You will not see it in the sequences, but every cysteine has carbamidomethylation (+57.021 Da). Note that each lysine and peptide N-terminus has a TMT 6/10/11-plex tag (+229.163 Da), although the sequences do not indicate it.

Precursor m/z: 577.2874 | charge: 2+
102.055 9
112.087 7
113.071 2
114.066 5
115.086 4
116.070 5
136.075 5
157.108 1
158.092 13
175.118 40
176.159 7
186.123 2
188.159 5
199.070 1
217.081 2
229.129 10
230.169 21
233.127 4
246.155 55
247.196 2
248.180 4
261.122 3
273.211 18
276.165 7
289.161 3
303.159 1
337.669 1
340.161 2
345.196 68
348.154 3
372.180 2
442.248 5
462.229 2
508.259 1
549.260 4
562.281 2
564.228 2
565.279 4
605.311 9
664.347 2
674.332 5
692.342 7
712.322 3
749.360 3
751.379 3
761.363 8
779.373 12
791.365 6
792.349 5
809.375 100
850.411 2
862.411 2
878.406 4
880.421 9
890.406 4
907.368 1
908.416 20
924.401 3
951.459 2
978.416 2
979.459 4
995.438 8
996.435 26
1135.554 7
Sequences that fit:
  DPYSSEAR (99%)
PTMs: only the fixed ones | Monoisotopic mass: 1152.5614 Da | Error: -1.0 ppm | Bonds covered: 7 of 7 | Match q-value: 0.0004 | Residues the ladder does not order: none
Fragment matches: imm E at 102.055 | imm R-17 at 112.087 | imm Y at 136.075 | y1-18 at 157.108 | y1-17 at 158.092 | y1 at 175.118 | SE-18 internal at 199.070 | SE internal at 217.081 | y2-17 at 229.129 | tag ion at 230.169 | PY-28 internal at 233.127 | y2 at 246.155 | PY internal at 261.122 | b1 at 345.196 | y6-17^2 at 348.154 | b2 at 442.248 | y4 at 462.229 | y5 at 549.260 | PYSSE internal at 564.228 | b3 at 605.311 | a4 at 664.347 | b4-18 at 674.332 | b4 at 692.342 | y6 at 712.322 | a5 at 751.379 | b5-18 at 761.363 | b5 at 779.373 | y7-18 at 791.365 | y7-17 at 792.349 | y7 at 809.375 | a6 at 880.421 | b6-18 at 890.406 | b6 at 908.416 | a7 at 951.459 | b7 at 979.459

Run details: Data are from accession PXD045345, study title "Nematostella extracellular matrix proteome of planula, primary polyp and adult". The sample was prepared from Nematostella vectensis. Cleavage enzyme: trypsin. Data acquired on Q Exactive.